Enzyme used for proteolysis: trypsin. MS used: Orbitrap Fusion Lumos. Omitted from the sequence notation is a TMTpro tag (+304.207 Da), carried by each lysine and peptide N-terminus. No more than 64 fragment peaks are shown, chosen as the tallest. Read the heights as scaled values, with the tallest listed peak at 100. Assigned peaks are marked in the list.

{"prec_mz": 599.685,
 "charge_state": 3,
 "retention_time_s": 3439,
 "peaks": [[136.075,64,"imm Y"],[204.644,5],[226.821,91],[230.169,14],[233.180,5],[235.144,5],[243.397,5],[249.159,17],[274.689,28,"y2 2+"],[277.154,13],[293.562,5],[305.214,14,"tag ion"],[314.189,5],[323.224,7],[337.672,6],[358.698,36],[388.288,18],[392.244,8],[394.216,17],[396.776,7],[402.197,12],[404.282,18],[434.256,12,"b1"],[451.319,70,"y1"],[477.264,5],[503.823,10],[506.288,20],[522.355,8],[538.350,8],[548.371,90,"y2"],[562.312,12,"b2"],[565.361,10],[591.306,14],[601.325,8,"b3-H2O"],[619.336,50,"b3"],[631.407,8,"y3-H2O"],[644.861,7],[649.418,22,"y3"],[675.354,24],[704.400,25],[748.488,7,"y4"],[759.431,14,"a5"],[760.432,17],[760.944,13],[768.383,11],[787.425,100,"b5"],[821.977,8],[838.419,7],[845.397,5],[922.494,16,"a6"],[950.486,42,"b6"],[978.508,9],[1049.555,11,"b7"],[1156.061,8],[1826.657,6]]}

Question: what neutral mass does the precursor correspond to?
Subtract 1.00728 from the m/z and multiply the result by 3: 1796.033 Da.

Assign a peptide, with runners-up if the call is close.
EQGPAYVVTPK (confidence 99%)

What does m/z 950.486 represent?
The peak at m/z 950.486 is assigned to b6, which represents the first 6 residues (EQGPAY), charge 1+.

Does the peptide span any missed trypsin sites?
Missed sites: 0.